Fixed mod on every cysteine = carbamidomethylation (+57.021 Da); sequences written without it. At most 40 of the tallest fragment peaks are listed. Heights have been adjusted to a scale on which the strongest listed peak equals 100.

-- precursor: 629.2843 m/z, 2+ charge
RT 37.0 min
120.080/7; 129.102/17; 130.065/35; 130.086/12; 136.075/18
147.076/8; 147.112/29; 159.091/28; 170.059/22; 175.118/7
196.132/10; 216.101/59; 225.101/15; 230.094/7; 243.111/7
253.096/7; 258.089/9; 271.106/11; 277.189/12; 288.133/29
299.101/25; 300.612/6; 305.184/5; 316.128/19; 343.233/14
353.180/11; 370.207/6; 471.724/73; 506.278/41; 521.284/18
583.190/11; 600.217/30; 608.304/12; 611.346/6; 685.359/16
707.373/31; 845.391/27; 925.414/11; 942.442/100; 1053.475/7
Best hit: WEPCNNNPVK
Conf.: 99%
PTMs: only the fixed ones; Elemental formula: C54H80N16O17S; Calculated mass: 1256.5608 Da; Bond coverage: 5 of 9; Protein's organism: Mus musculus; Observed mass: 1256.554 Da
Annotated peaks: 129.102 y1-H2O | 130.086 y1-NH3 | 147.112 y1 | 159.091 imm(W) | 230.094 internal-PC-CO | 258.089 internal-PC | 288.133 a2 | 316.128 b2 | 343.233 y3 | 471.724 y8++ | 600.217 internal-PCNNN | 685.359 y6 | 845.391 y7 | 925.414 y8-NH3 | 942.442 y8 | 1053.475 y9-H2O

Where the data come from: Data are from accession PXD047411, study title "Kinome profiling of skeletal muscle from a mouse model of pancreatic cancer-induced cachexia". The sample originates from Mus musculus. Sample details: strain: C57BL/6J; material: quadriceps muscle; extract: multiplexed kinase inhibitor bead enrichment. The proteins had been digested by trypsin. MS2 spectra: HCD, acquired on Q Exactive HF.